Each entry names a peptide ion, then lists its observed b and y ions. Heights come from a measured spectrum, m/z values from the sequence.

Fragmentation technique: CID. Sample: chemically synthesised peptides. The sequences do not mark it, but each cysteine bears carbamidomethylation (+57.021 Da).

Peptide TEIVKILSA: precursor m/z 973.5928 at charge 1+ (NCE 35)
344.182,130 "b3"
443.250,180 "b4"
531.350,90 "y5"
571.345,140 "b5"
630.419,40 "y6"
684.429,839 "b6"
743.503,70 "y7"
797.513,999 "b7"
884.545,649 "b8"

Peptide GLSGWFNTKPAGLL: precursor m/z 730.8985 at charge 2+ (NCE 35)
245.186,42 "y2"
258.145,42 "b3"
302.207,42 "y3"
315.166,21 "b4"
373.245,42 "y4"
407.245,128 "y8²⁺"
470.297,701 "y5"
496.253,21 "b9²⁺"
501.246,361 "b5"
544.780,64 "b10²⁺"
573.819,128 "y10²⁺"
580.298,128 "b11²⁺"
598.392,489 "y6"
602.330,149 "y11²⁺"
608.809,170 "b12²⁺"
645.846,489 "y12²⁺"
648.314,510 "b6"
665.351,723 "b13²⁺"
699.440,978 "y7"
702.388,680 "y13²⁺"
762.357,85 "b7"
813.483,638 "y8"
863.405,170 "b8"
960.551,999 "y9"
991.500,553 "b9"
1088.552,42 "b10"
1146.631,149 "y10"
1159.589,149 "b11"
1203.652,106 "y11"
1216.611,149 "b12"
1290.684,42 "y12"
1329.695,21 "b13"

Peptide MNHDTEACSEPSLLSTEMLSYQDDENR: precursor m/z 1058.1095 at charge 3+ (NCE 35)
418.204,50 "y3"
498.177,30 "b4"
533.231,90 "y4"
570.252,10 "y9²⁺"
588.208,10 "b10²⁺"
599.224,20 "b5"
635.772,10 "y10²⁺"
648.258,240 "y5"
700.293,20 "y11²⁺"
728.267,140 "b6"
736.793,50 "b13²⁺"
776.317,360 "y6"
793.335,130 "b14²⁺"
794.333,90 "y13²⁺"
799.304,50 "b7"
836.851,70 "b15²⁺"
850.875,40 "y14²⁺"
887.375,60 "b16²⁺"
907.417,20 "y15²⁺"
939.380,519 "y7"
950.933,20 "y16²⁺"
951.896,110 "b17²⁺"
959.335,80 "b8"
999.460,639 "y17²⁺"
1017.416,370 "b18²⁺"
1026.412,999 "y8"
1046.367,180 "b9"
1073.958,150 "b19²⁺"
1107.497,40 "y19²⁺"
1117.474,370 "b20²⁺"
1139.496,300 "y9"
1175.409,360 "b10"
1187.512,70 "y20²⁺"
1199.006,60 "b21²⁺"
1223.031,20 "y21²⁺"
1263.035,250 "b22²⁺"
1270.537,130 "y10"
1272.462,70 "b11"
1287.552,10 "y22²⁺"
1320.549,120 "b23²⁺"
1338.076,10 "y23²⁺"
1359.494,20 "b12"
1378.062,50 "b24²⁺"
1399.579,60 "y11"
1472.578,50 "b13"
1499.605,70 "b26²⁺"
1500.627,90 "y12"
1585.662,40 "b14"
1587.659,150 "y13"
1700.743,40 "y14"

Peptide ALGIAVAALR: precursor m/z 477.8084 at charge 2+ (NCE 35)
175.119,147 "y1"
185.128,132 "b2"
242.150,118 "b3"
265.176,29 "y5²⁺"
288.203,191 "y2"
300.695,15 "y6²⁺"
355.234,397 "b4"
357.237,15 "y7²⁺"
359.240,191 "y3"
385.748,162 "y8²⁺"
426.271,338 "b5"
430.277,411 "y4"
442.290,235 "y9²⁺"
525.340,279 "b6"
529.346,397 "y5"
596.377,191 "b7"
600.383,999 "y6"
667.414,132 "b8"
713.467,59 "y7"
770.488,588 "y8"
780.498,103 "b9"

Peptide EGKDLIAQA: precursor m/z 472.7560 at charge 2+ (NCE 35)
218.114,403 "y2"
272.142,274 "b5²⁺"
289.151,870 "y3"
315.166,64 "b3"
364.203,129 "b7²⁺"
402.235,177 "y4"
428.232,999 "b8²⁺"
430.193,32 "b4"
515.319,32 "y5"
543.277,64 "b5"
630.346,48 "y6"
656.361,370 "b6"
727.398,274 "b7"

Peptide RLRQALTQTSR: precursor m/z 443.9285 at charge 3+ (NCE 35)
175.119,154 "y1"
213.650,220 "b3²⁺"
246.132,22 "y4²⁺"
262.151,66 "y2"
270.192,33 "b2"
277.680,110 "b4²⁺"
296.656,44 "y5²⁺"
313.198,88 "b5²⁺"
363.199,241 "y3"
369.740,77 "b6²⁺"
388.717,110 "y7²⁺"
420.264,165 "b7²⁺"
426.294,999 "b3"
452.746,88 "y8²⁺"
484.293,230 "b8²⁺"
491.257,296 "y4"
530.797,44 "y9²⁺"
534.817,296 "b9²⁺"
554.352,55 "b4"
578.333,538 "b10²⁺"
587.339,648 "y10²⁺"
592.305,604 "y5"
705.389,121 "y6"
776.426,88 "y7"
904.485,66 "y8"

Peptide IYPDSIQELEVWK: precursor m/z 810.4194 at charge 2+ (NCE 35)
277.155,10 "b2"
333.192,10 "y2"
432.261,10 "y3"
561.303,30 "y4"
672.346,999 "y11²⁺"
674.387,20 "y5"
689.350,20 "b6"
753.877,30 "y12²⁺"
931.488,40 "y7"
1044.572,10 "y8"
1059.536,20 "b9"
1131.604,20 "y9"
1188.578,10 "b10"
1287.647,20 "b11"
1343.684,140 "y11"
1473.726,20 "b12"

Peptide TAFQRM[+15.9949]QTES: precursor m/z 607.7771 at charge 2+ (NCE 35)
173.092,10 "b2"
235.092,10 "y2"
320.160,30 "b3"
336.140,50 "y3"
440.211,20 "b7²⁺"
448.219,30 "b4"
464.199,10 "y4"
490.735,80 "b8²⁺"
521.735,669 "y8²⁺"
555.256,999 "b9²⁺"
557.253,30 "y9²⁺"
751.356,80 "b6"
767.335,90 "y6"
879.414,240 "b7"
895.394,60 "y7"
980.462,180 "b8"
1042.462,10 "y8"

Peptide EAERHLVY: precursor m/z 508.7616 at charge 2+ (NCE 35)
182.081,110 "y1"
281.150,60 "y2"
312.148,10 "b5²⁺"
344.200,10 "y5²⁺"
368.690,250 "b6²⁺"
394.234,30 "y3"
408.722,20 "y6²⁺"
418.225,999 "b7²⁺"
444.240,30 "y7²⁺"
486.231,70 "b4"
623.290,50 "b5"
687.394,20 "y5"
736.374,100 "b6"
816.436,20 "y6"
835.442,150 "b7"

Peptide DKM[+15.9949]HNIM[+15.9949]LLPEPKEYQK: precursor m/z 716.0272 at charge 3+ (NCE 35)
244.129,30 "b2"
275.171,10 "y2"
391.165,20 "b3"
396.716,70 "y6²⁺"
438.235,50 "y3"
451.697,60 "b7²⁺"
508.239,340 "b8²⁺"
509.764,330 "y8²⁺"
528.224,20 "b4"
564.781,509 "b9²⁺"
566.306,80 "y9²⁺"
567.277,50 "y4"
613.307,50 "b10²⁺"
622.848,50 "y10²⁺"
642.266,50 "b5"
677.828,450 "b11²⁺"
695.372,729 "y5"
696.366,130 "y11²⁺"
752.908,20 "y12²⁺"
755.350,80 "b6"
790.402,20 "b13²⁺"
792.425,230 "y6"
809.929,60 "y13²⁺"
854.923,50 "b14²⁺"
878.459,140 "y14²⁺"
902.386,40 "b7"
921.468,80 "y7"
936.455,40 "b15²⁺"
951.976,100 "y15²⁺"
1000.484,200 "b16²⁺"
1015.470,30 "b8"
1016.024,30 "y16²⁺"
1018.520,999 "y8"
1128.554,150 "b9"
1131.604,20 "y9"
1244.688,20 "y10"

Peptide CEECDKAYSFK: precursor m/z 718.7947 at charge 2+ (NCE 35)
290.081,379 "b2"
294.181,276 "y2"
372.208,138 "y6²⁺"
381.213,758 "y3"
411.641,207 "b6²⁺"
419.123,413 "b3"
429.721,138 "y7²⁺"
509.737,551 "y8²⁺"
528.692,344 "b8²⁺"
544.277,723 "y4"
572.208,655 "b9²⁺"
574.258,999 "y9²⁺"
579.154,172 "b4"
615.314,586 "y5"
638.779,276 "y10²⁺"
645.742,69 "b10²⁺"
694.181,551 "b5"
743.409,758 "y6"
822.276,276 "b6"
858.436,344 "y7"
893.313,276 "b7"
1018.466,620 "y8"
1056.376,620 "b8"
1143.408,310 "b9"
1147.509,758 "y9"
1276.551,69 "y10"
1290.477,310 "b10"

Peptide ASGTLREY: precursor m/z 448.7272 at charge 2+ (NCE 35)
159.076,220 "b2"
182.081,230 "y1"
216.098,20 "b3"
293.669,20 "b6²⁺"
311.124,60 "y2"
317.146,180 "b4"
341.182,20 "y5²⁺"
358.190,190 "b7²⁺"
369.693,230 "y6²⁺"
413.209,180 "y7²⁺"
430.230,500 "b5"
467.225,360 "y3"
580.309,529 "y4"
586.331,210 "b6"
681.357,140 "y5"
715.373,340 "b7"
738.378,999 "y6"
825.410,90 "y7"